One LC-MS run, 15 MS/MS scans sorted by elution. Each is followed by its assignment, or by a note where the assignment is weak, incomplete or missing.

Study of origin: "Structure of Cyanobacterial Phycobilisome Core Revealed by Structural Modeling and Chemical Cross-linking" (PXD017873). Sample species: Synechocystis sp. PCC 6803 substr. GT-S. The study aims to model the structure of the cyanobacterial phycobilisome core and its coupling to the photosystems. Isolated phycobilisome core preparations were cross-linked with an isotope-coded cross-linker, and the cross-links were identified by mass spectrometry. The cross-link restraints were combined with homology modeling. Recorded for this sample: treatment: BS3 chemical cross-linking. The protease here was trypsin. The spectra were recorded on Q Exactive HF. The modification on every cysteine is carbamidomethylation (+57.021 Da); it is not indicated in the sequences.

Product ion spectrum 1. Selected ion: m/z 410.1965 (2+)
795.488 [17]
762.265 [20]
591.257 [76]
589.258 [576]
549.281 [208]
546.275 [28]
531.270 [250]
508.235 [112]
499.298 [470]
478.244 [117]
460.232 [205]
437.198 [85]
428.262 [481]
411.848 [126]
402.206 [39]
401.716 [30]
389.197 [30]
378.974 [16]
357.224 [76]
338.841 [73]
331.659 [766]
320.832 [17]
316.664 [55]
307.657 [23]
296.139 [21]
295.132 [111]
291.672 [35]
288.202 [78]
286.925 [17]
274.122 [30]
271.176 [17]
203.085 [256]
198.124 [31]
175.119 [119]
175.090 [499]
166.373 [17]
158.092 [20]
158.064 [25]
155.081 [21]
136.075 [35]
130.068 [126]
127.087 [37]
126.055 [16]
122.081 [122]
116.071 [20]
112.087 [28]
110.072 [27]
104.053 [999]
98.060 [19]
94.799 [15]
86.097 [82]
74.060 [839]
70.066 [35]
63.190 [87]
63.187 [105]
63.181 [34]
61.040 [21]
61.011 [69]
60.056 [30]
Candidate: no confident match
Neutral mass: 818.378 Da

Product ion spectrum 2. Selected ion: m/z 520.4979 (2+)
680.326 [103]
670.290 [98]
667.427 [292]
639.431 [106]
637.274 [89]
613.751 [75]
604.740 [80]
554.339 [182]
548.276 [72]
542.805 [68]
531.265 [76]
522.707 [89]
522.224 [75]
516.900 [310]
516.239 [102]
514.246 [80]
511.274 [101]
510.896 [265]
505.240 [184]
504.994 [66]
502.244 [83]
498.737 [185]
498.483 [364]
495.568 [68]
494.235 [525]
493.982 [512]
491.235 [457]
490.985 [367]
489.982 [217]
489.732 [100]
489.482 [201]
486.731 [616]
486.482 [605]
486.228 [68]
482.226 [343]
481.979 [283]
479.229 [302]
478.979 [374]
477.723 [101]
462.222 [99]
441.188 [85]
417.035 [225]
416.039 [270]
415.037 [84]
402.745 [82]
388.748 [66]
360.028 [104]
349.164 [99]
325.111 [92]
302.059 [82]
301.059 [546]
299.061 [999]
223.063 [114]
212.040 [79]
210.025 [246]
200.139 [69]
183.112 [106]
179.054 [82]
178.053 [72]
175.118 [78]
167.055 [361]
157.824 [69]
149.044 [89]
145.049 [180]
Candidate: not identified
Neutral mass: 1038.981 Da

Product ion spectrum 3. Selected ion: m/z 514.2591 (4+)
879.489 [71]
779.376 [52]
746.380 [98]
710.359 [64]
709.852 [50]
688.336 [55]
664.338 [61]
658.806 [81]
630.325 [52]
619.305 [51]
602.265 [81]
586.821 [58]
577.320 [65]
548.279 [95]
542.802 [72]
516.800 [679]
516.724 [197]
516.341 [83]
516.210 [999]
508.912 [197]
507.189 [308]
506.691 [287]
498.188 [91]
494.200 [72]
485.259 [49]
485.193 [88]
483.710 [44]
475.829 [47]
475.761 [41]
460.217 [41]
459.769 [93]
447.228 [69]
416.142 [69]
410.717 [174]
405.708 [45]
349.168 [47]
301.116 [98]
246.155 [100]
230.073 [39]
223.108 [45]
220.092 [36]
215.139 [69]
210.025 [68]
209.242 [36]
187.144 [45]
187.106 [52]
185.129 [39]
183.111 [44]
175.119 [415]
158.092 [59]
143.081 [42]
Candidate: unidentified
Neutral mass: 2053.007 Da

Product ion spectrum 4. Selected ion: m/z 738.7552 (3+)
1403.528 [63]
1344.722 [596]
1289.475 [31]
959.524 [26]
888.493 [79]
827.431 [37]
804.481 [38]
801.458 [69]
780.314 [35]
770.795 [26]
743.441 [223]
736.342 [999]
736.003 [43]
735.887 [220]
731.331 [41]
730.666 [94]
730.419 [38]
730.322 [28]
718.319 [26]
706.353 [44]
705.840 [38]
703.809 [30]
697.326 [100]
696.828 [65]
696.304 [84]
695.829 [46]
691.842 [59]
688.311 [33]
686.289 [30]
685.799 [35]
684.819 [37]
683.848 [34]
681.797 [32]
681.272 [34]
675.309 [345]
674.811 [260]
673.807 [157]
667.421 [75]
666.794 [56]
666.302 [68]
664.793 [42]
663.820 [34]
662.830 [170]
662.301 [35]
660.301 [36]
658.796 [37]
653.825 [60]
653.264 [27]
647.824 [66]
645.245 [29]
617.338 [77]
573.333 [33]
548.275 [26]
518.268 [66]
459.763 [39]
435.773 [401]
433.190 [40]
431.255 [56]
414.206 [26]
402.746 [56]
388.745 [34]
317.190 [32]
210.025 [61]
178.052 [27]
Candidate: unidentified
Neutral mass: 2213.244 Da

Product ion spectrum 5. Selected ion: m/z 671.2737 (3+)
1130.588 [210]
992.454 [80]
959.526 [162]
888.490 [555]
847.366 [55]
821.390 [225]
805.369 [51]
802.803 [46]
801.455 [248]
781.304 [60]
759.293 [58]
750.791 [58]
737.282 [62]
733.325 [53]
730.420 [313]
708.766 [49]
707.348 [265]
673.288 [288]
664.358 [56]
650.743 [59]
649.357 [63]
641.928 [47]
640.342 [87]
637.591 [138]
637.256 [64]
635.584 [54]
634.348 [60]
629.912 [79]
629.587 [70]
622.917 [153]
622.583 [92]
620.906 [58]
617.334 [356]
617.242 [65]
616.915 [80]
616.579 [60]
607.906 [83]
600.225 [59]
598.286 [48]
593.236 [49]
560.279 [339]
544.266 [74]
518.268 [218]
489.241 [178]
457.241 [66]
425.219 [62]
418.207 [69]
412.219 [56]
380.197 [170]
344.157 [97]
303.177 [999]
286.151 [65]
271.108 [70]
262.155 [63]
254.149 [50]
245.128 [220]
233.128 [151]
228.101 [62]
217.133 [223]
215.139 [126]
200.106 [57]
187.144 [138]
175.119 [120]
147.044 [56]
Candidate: unknown
Neutral mass: 2010.799 Da

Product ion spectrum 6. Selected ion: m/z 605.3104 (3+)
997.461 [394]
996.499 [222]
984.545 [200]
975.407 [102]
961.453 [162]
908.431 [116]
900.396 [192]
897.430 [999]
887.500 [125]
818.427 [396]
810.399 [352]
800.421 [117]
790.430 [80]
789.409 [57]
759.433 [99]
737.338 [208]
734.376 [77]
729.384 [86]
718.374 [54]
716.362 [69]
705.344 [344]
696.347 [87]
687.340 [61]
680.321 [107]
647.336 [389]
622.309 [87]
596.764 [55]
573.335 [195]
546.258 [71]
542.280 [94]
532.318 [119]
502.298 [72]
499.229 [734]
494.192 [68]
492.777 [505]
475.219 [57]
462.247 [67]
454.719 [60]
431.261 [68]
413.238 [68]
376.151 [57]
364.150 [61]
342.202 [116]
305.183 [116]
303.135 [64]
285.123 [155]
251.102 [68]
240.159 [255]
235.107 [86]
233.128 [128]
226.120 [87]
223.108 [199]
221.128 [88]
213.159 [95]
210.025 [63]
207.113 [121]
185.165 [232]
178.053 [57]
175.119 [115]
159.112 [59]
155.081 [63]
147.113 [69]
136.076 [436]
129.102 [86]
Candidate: KMGMLVEKSNLGFGM(+15.99)R
Posterior probability: 0.45
Runners-up: something unlisted - 0.55
Neutral mass: 1812.909 Da
Fragment assignments: 175.119 (y(1)) | 696.347 (y(6)) | 810.399 (y(7)) | 897.430 (y(8)) | 789.409 (b(7)) | 718.374 (b(13)²⁺) | 462.247 (y(4)-CH4SO)

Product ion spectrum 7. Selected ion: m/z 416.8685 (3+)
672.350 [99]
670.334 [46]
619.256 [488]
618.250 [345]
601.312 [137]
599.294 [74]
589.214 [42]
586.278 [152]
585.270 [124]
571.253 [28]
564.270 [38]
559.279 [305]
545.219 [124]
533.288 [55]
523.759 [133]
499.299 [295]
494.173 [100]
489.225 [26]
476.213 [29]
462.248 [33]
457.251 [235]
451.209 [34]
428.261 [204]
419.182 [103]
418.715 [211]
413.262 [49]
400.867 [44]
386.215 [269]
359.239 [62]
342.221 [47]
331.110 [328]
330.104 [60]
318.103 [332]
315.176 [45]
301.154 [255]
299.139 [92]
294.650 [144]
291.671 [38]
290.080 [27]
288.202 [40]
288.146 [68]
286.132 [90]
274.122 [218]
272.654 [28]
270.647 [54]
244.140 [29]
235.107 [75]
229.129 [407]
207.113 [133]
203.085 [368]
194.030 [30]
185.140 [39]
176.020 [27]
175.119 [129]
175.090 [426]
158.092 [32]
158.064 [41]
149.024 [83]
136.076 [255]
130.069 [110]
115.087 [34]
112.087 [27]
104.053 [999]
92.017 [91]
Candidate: unassigned
Neutral mass: 1247.584 Da

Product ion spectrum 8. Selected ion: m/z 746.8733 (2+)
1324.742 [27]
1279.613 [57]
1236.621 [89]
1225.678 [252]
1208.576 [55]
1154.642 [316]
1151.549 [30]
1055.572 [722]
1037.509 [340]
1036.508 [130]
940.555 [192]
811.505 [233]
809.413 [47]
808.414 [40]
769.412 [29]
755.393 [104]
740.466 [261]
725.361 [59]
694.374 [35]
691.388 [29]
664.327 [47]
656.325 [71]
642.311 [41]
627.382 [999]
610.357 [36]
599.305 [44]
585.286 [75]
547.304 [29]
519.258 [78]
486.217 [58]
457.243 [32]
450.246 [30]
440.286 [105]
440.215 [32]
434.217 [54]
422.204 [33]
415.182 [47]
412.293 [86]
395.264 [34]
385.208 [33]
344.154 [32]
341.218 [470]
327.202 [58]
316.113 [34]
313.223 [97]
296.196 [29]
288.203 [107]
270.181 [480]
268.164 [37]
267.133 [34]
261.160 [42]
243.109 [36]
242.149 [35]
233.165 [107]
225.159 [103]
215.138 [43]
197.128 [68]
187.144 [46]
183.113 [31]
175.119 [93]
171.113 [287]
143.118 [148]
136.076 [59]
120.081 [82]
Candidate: LTAGNPMNFLGMAR
Posterior probability: 0.90
Precursor error: -0.4 ppm
Cleavages seen: 7 of 13
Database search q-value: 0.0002
Species: Synechocystis sp.
Neutral mass: 1491.732 Da
Order taken from the database: L1-T2, A3-N5, P6-M7, G11-A13
Fragment assignments: 175.119 (y(1)) | 434.217 (y(4)) | 547.304 (y(5)) | 694.374 (y(6)) | 808.414 (y(7)) | 1036.508 (y(9)) | 215.138 (b(2)) | 457.243 (b(5)) | 197.128 (b(2)-H2O) | 268.164 (b(3)-H2O) | 440.215 (b(5)-NH3) | 187.144 (a(2)) | 120.081 (imm(F))

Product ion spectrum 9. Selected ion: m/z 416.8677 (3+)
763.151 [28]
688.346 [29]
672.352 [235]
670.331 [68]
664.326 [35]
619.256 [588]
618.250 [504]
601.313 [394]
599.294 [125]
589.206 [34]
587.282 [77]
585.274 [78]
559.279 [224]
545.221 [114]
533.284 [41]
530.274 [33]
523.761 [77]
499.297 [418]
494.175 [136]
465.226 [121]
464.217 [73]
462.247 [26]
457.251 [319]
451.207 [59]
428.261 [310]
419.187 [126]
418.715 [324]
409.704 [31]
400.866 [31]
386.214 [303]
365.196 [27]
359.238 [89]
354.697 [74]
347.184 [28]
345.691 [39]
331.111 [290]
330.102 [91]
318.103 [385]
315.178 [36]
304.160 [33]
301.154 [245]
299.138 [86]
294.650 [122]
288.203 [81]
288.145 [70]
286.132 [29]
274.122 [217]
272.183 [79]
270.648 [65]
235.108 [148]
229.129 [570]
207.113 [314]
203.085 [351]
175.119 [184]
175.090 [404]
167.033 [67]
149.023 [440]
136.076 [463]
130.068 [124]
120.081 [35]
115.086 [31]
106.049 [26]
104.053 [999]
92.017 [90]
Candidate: unassigned
Neutral mass: 1247.581 Da

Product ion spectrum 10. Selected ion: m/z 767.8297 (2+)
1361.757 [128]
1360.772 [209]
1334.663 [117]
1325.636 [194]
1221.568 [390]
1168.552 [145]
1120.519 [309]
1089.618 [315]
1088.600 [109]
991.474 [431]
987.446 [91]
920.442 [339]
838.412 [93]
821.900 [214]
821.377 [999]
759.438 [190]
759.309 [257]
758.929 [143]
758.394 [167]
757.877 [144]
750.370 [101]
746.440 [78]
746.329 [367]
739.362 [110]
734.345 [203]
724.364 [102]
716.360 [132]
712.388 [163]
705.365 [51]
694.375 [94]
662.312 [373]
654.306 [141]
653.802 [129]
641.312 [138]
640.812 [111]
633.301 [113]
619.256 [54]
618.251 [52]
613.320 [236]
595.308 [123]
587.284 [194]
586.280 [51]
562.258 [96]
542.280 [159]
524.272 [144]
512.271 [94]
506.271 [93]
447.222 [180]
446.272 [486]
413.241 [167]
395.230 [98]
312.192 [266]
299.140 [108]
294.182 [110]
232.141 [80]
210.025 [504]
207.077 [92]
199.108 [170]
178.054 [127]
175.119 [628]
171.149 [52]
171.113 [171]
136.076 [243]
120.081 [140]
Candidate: unidentified
Neutral mass: 1533.645 Da

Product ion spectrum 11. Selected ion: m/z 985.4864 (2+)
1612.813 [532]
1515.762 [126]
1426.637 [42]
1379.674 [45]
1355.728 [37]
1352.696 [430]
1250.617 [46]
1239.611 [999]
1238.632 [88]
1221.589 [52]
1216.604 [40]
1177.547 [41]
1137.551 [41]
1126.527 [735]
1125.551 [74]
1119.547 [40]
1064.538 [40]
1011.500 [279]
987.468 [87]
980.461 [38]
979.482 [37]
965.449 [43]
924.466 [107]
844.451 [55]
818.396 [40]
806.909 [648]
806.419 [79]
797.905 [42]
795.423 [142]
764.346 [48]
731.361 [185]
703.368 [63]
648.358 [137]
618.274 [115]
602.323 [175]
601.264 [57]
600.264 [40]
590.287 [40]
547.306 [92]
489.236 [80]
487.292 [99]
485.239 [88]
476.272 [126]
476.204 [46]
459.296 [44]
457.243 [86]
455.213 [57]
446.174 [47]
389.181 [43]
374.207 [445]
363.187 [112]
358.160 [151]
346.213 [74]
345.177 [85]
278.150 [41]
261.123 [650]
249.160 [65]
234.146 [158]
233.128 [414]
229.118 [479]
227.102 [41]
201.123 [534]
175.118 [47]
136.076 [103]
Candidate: not identified
Neutral mass: 1968.958 Da

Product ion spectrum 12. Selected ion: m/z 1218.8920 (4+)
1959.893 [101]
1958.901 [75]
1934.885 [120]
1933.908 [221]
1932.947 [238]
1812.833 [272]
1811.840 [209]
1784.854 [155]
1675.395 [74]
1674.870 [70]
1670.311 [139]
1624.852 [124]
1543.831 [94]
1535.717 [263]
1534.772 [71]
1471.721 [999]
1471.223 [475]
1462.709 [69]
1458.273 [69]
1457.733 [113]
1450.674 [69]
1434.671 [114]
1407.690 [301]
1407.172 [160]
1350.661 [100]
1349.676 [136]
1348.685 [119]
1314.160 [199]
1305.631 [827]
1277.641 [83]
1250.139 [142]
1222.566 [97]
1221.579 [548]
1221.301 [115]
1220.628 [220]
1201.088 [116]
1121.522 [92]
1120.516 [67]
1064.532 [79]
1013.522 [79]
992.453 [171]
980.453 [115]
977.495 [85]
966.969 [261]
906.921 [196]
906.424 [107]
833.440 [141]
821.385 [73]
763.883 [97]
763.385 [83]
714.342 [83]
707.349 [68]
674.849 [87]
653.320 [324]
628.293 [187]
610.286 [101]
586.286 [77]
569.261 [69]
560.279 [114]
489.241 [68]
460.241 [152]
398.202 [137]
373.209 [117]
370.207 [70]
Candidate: unassigned
Neutral mass: 4871.539 Da

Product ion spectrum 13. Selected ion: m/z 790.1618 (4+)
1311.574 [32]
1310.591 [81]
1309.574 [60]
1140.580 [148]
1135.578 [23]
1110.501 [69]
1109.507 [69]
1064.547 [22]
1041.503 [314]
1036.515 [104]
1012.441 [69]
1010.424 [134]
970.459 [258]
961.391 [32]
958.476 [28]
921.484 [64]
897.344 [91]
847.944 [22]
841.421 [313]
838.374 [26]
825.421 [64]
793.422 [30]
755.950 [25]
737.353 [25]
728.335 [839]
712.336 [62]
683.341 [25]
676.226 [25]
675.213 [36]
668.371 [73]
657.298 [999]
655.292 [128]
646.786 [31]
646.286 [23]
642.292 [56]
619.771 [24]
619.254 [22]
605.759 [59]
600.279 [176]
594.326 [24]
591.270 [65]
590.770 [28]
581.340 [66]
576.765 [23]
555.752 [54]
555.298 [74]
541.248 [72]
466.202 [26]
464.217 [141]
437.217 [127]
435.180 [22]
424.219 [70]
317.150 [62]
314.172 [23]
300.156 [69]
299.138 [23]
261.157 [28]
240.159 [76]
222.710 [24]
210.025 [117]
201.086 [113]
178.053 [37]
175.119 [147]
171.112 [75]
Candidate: unidentified
Neutral mass: 3156.618 Da

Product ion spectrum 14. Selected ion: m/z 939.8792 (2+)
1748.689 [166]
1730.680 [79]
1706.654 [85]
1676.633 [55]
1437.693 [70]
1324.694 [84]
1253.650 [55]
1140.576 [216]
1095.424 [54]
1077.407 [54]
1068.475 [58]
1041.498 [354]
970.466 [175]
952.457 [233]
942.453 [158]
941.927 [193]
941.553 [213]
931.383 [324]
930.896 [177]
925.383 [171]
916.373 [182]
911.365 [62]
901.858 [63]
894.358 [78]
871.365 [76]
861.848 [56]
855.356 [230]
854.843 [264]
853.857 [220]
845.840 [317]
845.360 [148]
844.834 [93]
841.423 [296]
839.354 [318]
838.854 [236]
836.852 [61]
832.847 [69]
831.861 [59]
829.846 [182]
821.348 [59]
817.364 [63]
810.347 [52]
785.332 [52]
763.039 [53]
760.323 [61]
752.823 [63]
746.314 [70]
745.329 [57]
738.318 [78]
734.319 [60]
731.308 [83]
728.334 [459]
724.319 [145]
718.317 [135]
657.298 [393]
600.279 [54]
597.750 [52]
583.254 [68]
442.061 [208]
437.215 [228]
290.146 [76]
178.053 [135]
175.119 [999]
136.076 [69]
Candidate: no confident match
Neutral mass: 1877.744 Da

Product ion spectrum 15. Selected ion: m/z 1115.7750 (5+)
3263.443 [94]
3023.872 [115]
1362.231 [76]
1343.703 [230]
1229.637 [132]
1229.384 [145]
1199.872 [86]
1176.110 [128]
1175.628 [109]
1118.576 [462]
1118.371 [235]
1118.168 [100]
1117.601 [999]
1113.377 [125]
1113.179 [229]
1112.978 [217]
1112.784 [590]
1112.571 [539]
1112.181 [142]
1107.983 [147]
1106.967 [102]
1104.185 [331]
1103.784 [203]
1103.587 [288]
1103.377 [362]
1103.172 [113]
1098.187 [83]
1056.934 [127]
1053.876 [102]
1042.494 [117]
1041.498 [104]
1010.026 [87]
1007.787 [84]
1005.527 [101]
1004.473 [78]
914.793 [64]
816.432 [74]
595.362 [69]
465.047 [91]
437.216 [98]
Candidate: no peptide assigned
Neutral mass: 5573.839 Da